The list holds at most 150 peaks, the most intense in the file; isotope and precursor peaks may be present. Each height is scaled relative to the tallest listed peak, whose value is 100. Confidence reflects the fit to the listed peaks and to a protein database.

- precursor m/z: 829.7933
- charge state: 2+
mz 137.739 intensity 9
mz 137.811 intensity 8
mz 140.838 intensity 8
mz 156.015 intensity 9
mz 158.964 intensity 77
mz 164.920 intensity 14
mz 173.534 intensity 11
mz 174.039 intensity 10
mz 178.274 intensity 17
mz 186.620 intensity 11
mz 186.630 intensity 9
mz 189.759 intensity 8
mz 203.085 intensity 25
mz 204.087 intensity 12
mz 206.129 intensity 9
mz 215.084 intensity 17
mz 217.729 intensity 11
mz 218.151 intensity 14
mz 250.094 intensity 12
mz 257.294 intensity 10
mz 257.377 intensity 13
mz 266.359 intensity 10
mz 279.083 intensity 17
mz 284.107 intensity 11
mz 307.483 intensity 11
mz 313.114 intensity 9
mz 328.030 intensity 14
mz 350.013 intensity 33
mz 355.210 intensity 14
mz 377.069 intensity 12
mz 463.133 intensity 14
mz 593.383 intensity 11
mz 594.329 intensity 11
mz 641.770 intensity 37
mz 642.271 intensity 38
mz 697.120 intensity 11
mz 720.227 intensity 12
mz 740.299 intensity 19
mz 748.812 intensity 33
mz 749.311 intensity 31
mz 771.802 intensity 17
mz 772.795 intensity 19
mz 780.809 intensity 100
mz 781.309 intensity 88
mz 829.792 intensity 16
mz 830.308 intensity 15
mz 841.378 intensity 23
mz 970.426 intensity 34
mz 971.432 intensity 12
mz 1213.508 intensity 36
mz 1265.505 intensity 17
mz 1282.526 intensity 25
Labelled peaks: y2 +AK at 218.15 | y3 +H at 355.21 | y7 at 841.38 | y8 +E at 970.43 | y10 +DQ at 1213.51 | b2 +M[Oxidation]M at 279.08 | y11-H3PO4 at 1282.53 | y11-H3PO4²⁺ at 641.77 | b2-CH4SO at 215.08 | b4-H3PO4 at 463.13 | b6-H3PO4 at 720.23 | precursor-H3PO4²⁺ at 780.81 | precursor²⁺ at 829.79 | y11-H3PO4²⁺+i at 642.27 | precursor-H3PO4²⁺+i at 781.31 | precursor²⁺+i at 830.31 | y8+i at 971.43
Proposed peptides:
1) M[Oxidation]MS[Phospho]DQENENEHAK [50%]
2) MM[Oxidation]S[Phospho]DQENENEHAK [45%]
Measured neutral mass: 1657.572 Da

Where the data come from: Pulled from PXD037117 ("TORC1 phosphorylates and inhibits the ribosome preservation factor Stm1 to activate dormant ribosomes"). Organisms in this study: Saccharomyces cerevisiae and Homo sapiens. Conditions of this sample: extract: phosphopeptides (Fe(III)-IMAC enrichment). The spectra were recorded on Orbitrap Fusion Lumos.